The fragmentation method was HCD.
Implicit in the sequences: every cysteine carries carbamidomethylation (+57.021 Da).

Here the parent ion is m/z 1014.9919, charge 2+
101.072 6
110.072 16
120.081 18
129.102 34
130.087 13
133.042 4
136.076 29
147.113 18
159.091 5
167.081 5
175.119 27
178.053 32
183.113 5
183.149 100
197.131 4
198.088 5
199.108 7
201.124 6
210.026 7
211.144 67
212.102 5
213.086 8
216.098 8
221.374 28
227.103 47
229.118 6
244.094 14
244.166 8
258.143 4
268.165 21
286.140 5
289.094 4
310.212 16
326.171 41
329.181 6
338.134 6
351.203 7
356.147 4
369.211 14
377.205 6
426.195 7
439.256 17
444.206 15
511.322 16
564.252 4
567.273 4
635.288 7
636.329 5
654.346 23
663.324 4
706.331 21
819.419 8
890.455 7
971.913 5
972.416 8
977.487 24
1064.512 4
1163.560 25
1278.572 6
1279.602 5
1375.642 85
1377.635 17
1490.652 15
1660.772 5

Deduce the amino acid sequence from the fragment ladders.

Precursor record: m/z 1014.9919 | charge 2+ | neutral mass 2027.969 Da.

The y series goes from the C-terminus, and its starting value is water plus a proton (19.018):
y1 175.119: +156.101 = R
y 564.252: +389.133 = residues not identified by this step
y 635.288: +71.036 = A
y 706.331: +71.043 = A
y 819.419: +113.088 = L/I
y 890.455: +71.036 = A
y 977.487: +87.032 = S
y 1163.560: +186.073 = W
y 1278.572: +115.012 = D
y 1375.642: +97.070 = P
y 1490.652: +115.010 = D
y 1660.772: +170.120 = a gap (could be A + V, or G + L/I, in either order)
Whole peptide (MH+) minus the last y ion: 368.20 = residues not identified by this step

Start at 1.007 (a proton) and follow the b series from the N-terminus:
b2 211.144: +210.137 = a gap (could be L/I + P, in either order)
b3 268.165: +57.021 = G
b4 369.211: +101.046 = T
b 654.346: +285.135 = a gap (could be E + R, or V + W, in either order)

These singly charged ions give only part of the sequence: {210.137}GT{170.120}DPDWSALAA{389.133}R. Read L as L or I.

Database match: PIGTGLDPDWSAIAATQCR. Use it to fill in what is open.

210.137 Da is PI, whose residues add up to 210.137.
170.120 Da is GL, whose residues add up to 170.106.
389.133 Da is TQC[Carbamidomethyl], whose residues add up to 389.137.
Calculated mass 2027.973 Da; observed 2027.969 Da.

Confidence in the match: secure, 99%
Peak labels:
* 175.119 = y1+
* 564.252 = y4+
* 635.288 = y5+
* 706.331 = y6+
* 819.419 = y7+
* 890.455 = y8+
* 977.487 = y9+
* 1163.560 = y10+
* 1278.572 = y11+
* 1375.642 = y12+
* 1490.652 = y13+
* 1660.772 = y15+
* 211.144 = b2+
* 268.165 = b3+
* 369.211 = b4+
* 654.346 = b7+
* 351.203 = b4-H2O+
* 636.329 = b7-H2O+
* 183.149 = a2+
* 198.088 = internal GTG-H2O
* 201.124 = internal LD-CO
* 213.086 = internal DP
* 216.098 = internal GTG
* 229.118 = internal LD
* 286.140 = internal GLD
* 289.094 = internal QC
* 326.171 = internal LDP
* 329.181 = internal IGTG
* 101.072 = Q immonium
* 133.042 = C(cam) immonium
* 159.091 = W immonium